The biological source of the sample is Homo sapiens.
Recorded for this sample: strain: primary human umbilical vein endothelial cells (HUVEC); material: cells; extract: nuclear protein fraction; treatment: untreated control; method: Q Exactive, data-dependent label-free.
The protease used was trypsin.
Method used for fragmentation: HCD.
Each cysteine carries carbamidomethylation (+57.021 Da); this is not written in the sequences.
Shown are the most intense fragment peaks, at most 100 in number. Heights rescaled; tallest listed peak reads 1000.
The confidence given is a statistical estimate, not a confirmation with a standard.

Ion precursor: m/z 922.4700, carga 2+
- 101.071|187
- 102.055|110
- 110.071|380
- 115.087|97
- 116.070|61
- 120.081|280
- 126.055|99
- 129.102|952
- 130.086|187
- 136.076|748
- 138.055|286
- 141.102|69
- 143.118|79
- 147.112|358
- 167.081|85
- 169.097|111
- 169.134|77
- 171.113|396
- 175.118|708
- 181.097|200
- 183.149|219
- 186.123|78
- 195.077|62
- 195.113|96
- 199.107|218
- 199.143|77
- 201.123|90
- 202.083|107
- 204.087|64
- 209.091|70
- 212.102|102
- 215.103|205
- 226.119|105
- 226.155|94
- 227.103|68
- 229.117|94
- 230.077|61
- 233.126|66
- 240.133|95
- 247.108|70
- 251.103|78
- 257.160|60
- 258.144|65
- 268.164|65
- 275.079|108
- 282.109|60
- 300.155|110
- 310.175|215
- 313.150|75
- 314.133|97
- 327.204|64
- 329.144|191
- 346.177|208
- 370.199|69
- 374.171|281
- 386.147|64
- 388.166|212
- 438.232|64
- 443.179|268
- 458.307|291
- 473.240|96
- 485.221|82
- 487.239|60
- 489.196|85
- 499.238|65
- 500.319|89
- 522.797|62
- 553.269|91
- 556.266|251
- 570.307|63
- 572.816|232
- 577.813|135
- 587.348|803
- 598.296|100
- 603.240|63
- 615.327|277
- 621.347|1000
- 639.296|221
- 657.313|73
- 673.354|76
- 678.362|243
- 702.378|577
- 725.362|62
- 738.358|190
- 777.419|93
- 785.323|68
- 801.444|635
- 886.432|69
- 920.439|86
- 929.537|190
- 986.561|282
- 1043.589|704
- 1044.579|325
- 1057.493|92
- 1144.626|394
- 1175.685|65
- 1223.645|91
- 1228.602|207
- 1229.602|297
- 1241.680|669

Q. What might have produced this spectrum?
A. (pyro)-QYVDNPTGGKVDEALVR
Estimated confidence: fairly high

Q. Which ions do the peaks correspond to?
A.
621.347,y12²⁺
587.348,y5
136.076,imm(Y)
175.118,y1
1043.589,y10
1241.680,y12
801.444,y7
702.378,y6
171.113,int(PT-CO)
1144.626,y11
458.307,y4
986.561,y9
374.171,b3
678.362,y13²⁺
572.816,y11²⁺
199.107,int(PT)
346.177,a3
215.103,int(VD)
181.097,int(PT-H2O)
329.144,int(VDN)
929.537,y8
101.071,imm(Q)
102.055,imm(E)
202.083,int(DN-CO)
212.102,int(NP)
489.196,b4
186.123,int(GK)
313.150,int(NPT)
247.108,a2
603.240,b5
230.077,int(DN)
257.160,y2-NH3

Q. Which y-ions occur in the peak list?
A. y1, y4, y5, y6, y7, y8, y9, y10, y11, y12 and y13.

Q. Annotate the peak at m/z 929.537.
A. mz=929.537; ion=y8; description=the last 8 residues (KVDEALVR), charge 1+

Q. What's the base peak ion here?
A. What appears at m/z 621.347 is y12²⁺, namely the last 12 residues (PTGGKVDEALVR), charge 2+.

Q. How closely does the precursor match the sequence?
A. Expected m/z 922.4629; deviation +7.7 ppm.